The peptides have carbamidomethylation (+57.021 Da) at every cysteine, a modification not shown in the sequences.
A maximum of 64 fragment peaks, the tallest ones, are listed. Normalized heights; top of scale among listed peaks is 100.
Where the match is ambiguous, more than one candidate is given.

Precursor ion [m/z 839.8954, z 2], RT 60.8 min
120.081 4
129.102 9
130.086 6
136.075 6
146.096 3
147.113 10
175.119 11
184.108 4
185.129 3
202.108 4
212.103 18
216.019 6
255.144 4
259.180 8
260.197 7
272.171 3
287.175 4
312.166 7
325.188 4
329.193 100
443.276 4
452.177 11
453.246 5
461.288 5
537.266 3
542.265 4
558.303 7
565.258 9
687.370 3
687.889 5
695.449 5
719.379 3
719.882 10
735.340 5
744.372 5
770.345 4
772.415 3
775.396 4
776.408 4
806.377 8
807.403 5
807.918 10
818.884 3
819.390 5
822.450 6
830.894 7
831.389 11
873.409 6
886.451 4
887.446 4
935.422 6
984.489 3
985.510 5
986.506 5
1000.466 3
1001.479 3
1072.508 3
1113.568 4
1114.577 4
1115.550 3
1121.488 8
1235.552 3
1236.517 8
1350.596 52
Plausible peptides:
  (+26)-IFRDGEEAGAYDGPR	0.80
Measured neutral mass: 1677.776 Da
Explained peaks: 120.081 [Imm-F], 136.075 [Imm-Y], 175.119 [y(1)], 255.144 [y(2)-17], 259.180 [a(2)], 272.171 [y(2)], 287.175 [b(2)], 312.166 [y(3)-17], 329.193 [y(3)], 443.276 [b(3)], 558.303 [b(4)], 735.340 [y(7)], 744.372 [b(6)], 770.345 [y(14)^2], 806.377 [y(8)], 830.894 [precursor-18^2], 831.389 [precursor-17^2], 873.409 [b(7)], 935.422 [y(9)], 1001.479 [b(9)], 1072.508 [b(10)], 1121.488 [y(11)], 1236.517 [y(12)], 1350.596 [b(12)]

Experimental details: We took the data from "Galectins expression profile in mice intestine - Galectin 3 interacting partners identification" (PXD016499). Source species: Mus musculus. The study asks whether glycolipid- and galectin-driven (GL-Lect) endocytosis operates in mouse intestinal enterocytes. Galectins in jejunum enterocyte lysates were enriched with lactose beads and identified by MS. His-tagged galectin-3 bound to jejunum (versus PBS alone) was pulled down with Ni-NTA to identify its binding partners. The sample: strain: C57BL/6; material: jejunum enterocytes. Digest: trypsin. The fragments were produced by HCD.